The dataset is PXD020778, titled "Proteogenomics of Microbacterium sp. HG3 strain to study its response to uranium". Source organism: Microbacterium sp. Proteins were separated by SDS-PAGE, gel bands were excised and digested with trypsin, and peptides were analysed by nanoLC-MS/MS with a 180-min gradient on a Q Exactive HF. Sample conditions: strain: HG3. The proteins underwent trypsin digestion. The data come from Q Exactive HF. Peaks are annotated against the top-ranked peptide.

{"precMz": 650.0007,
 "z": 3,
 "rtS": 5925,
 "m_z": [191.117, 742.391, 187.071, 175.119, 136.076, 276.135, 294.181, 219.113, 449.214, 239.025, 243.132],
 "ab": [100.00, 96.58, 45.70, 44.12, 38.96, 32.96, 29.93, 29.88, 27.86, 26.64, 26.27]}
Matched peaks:
294.181	y2
742.391	y6
219.113	b2
276.135	b3
191.117	a2
187.071	int GE
243.132	int EI
449.214	int PHVD
Hits: {"FAGEGFEIELIPHVDFK": "90%"}
Monoisotopic mass: 1946.9778 Da; Intensity explained: 78%; Cleavages seen: 4 of 16; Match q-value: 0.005; Observed mass: 1946.980 Da